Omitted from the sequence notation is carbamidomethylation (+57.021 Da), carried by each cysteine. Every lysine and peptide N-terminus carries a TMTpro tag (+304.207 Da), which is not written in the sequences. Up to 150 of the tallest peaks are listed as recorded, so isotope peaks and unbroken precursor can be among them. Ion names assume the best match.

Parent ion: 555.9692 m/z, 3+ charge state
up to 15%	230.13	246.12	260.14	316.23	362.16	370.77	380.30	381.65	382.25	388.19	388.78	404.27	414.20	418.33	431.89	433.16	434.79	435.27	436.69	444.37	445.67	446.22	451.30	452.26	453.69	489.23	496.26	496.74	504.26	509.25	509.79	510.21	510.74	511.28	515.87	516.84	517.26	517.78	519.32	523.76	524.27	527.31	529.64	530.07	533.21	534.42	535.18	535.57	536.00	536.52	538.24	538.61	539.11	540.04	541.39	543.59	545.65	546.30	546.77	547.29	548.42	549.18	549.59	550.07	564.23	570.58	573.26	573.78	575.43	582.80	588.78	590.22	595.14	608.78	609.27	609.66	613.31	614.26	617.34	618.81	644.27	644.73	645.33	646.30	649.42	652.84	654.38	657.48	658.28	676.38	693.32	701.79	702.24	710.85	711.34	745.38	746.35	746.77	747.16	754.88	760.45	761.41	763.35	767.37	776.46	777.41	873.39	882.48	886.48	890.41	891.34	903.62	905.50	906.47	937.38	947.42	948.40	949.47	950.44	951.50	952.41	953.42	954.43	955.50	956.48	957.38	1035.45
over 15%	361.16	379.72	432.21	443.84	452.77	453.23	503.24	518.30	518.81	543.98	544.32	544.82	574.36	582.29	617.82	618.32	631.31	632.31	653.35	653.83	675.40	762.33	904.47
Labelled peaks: 246.12 (y2) | 361.16 (y3) | 432.21 (y4) | 503.24 (y5) | 631.31 (y6) | 762.33 (y7) | 381.65 (y7++) | 890.41 (y8) | 445.67 (y8++) | 496.26 (y9++) | 404.27 (b1) | 574.36 (b3) | 675.40 (b4) | 776.46 (b5) | 904.47 (b6) | 452.77 (b6++) | 518.30 (b7++) | 617.82 (b9++) | 653.35 (b10++) | 710.85 (b11++) | 746.35 (b12++) | 443.84 (b6-H2O++) | 582.29 (y11++ or b8++) | 550.07 (p-H2O+++) | 362.16 (y3 iso1) | 433.16 (y4 iso1) | 504.26 (y5 iso1) | 575.43 (b3 iso1) | 632.31 (y6 iso1) | 676.38 (b4 iso1) | 763.35 (y7 iso1) | 777.41 (b5 iso1) | 891.34 (y8 iso1) | 905.50 (b6 iso1)
Possible sequences:
1. VVATTQMQAADAR - 99%
PTMs: only the fixed ones
Elemental formula: C63[13C]7H121N19[15N]2O23S
Theoretical neutral mass: 1664.8840 Da
Protein: Aminopeptidase (ANPEP, F6VKN1)
Taxon: Macaca mulatta
Precursor neutral mass: 1664.886 Da

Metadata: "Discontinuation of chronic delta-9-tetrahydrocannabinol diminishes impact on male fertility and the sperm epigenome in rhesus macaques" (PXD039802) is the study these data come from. Species: Macaca mulatta. Conditions of this sample: run type: fraction series; material: seminal fluid; mixed conditions: pre-THC, moderate THC, heavy THC and post-discontinuation samples plus pooled reference. Protease used: trypsin. Mass spectrometer: Orbitrap Fusion. Low-resolution MS/MS; allow 0.5 m/z on fragment masses.